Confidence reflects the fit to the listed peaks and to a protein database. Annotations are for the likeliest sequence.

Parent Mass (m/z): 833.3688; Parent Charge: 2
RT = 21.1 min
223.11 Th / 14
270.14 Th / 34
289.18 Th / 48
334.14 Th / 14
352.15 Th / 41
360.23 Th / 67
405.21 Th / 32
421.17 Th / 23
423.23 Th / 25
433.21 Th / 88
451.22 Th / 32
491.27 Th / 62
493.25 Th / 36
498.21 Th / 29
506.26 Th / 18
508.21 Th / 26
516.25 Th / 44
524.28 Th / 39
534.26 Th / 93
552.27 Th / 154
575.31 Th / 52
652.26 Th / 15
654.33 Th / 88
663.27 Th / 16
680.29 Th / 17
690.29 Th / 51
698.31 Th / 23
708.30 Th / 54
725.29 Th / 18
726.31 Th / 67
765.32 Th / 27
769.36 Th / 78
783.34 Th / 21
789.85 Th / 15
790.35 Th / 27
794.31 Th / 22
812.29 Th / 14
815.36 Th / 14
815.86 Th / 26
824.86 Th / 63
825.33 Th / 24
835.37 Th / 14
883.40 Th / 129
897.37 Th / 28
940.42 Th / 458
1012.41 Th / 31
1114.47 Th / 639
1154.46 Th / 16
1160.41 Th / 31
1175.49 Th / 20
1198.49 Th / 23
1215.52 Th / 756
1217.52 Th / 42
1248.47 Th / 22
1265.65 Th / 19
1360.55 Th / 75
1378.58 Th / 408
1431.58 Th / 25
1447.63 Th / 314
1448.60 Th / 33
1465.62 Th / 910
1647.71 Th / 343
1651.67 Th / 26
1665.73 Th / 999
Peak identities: 289.18 [y3], 360.23 [y4], 491.27 [y5], 654.33 [y6], 769.36 [y7], 883.40 [y8], 940.42 [y9], 1114.47 [y10], 1215.52 [y11], 1378.58 [y12], 1465.62 [y13], 789.85 [y14++], 451.22 [b4], 552.27 [b5], 726.31 [b6], 783.34 [b7], 897.37 [b8], 1012.41 [b9], 1175.49 [b10], 1448.60 [b13], 1198.49 [y11-NH3], 1360.55 [y12-H2O], 270.14 [b3-H2O], 433.21 [b4-H2O], 534.26 [b5-H2O], 708.30 [b6-H2O], 765.32 [b7-H2O], 1431.58 [b13-NH3], 423.23 [a4], 524.28 [a5], 824.86 [precursor-NH3++], 1665.73 [precursor], 334.14 [int. SYT-H2O], 352.15 [int. SYT], 790.35 [y14++ isotope]
Candidate: SISYTC(pam)GNDYMAAAK (confidence 90%)
Elemental formula: C70H108N18O25S2
Measured neutral mass: 1664.723 Da
Order not shown by the fragments: A14-K15

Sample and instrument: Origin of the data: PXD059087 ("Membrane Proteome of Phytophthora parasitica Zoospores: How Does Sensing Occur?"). The analysed material came from Phytophthora nicotianae. Recorded for this sample: material: zoospore cell body membrane fraction; time: zoospore stage; medium: V8 liquid medium, then 2% water agar for 7 days, zoospores released in water; extract: membrane-enriched (Mem-PER), SDS-PAGE gel band in-gel tryptic digest. Cleavage enzyme: trypsin. Spectra were acquired on timsTOF Pro.